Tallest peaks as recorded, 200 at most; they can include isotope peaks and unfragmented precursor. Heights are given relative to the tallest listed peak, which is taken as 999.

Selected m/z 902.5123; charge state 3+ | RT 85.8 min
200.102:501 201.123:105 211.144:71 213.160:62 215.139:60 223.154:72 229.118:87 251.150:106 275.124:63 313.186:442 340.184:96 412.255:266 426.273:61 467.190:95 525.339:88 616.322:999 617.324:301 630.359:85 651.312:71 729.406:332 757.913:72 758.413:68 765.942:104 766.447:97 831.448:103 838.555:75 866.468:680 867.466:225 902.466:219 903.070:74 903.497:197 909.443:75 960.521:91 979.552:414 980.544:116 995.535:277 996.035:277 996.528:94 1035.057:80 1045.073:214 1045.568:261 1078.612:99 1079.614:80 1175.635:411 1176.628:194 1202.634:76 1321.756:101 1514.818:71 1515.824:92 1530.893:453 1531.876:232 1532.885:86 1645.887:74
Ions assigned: 616.322 y5, 729.406 y6, 866.468 y7, 979.552 y8, 1078.612 y9, 1530.893 y13, 765.942 y13²⁺, 200.102 b2, 313.186 b3, 412.255 b4, 525.339 b5, 1175.635 b11, 1514.818 b14, 757.913 b14²⁺, 211.144 int PL, 213.160 int LV, 223.154 int LH-CO, 251.150 int LH, 340.184 int PLE, 467.190 int HDVD, 617.324 y5 isotope, 758.413 b14²⁺ isotope, 766.447 y13²⁺ isotope, 867.466 y7 isotope, 1079.614 y9 isotope, 1515.824 b14 isotope
Assignment: AQLVIIAHDVDPLELVLHLPALC[Carbamidomethyl]R (very strong)
Modifications: carbamidomethylation on C23
Precursor error: +1.9 ppm
Intensity explained: 65%
Bond coverage: 11 of 23
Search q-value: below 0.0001
From protein: 60S ribosomal protein L7a (DPMN_156138, A0A9D4J7A4)
Precursor neutral mass: 2704.515 Da
Stretches of unproven order: A1-Q2, I6-D11, P12-E14, P20-R24

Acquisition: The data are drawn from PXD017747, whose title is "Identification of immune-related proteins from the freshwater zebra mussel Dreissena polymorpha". Sample from Dreissena polymorpha. The proteins had been digested by trypsin. The instrument in this experiment was Q Exactive HF.